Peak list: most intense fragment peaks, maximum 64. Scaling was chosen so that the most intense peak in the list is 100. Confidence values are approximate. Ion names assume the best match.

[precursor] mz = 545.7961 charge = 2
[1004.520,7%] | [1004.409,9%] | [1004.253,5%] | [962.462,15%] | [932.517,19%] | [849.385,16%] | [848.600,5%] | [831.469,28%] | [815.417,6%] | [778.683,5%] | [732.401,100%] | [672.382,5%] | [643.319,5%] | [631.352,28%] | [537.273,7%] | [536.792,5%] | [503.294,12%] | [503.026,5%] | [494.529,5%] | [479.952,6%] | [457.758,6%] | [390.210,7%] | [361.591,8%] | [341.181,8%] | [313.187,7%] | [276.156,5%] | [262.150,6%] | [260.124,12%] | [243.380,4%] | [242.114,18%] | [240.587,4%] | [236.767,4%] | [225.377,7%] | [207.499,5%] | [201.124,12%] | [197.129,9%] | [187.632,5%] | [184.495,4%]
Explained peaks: y2 at 262.15 | y3 at 390.21 | y4 at 503.29 | y5 at 631.35 | y6 at 732.40 | y7 at 831.47 | y8 at 932.52 | b3 at 260.12 | y8-H2O++ at 457.76 | b3-H2O at 242.11 | b4-H2O at 341.18 | prec-H2O++ at 536.79 | int TV at 201.12
Likeliest peptide: SATVTQLQSR
Chance of being right: 99%
Close rivals: n/a
Mods: none
Molecular formula: C44H79N15O17
Monoisotopic mass: 1089.5778 Da
Bonds covered: 7 of 9
Protein match: Ty transcription activator TEC1 (TEC1, P18412)
Organism: Saccharomyces cerevisiae
Neutral mass: 1089.578 Da

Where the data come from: Source species: Saccharomyces cerevisiae. Proteolysis was carried out with trypsin. Source instrument: Orbitrap Fusion Lumos. The software merged each recognised isotope cluster into one peak at charge 1.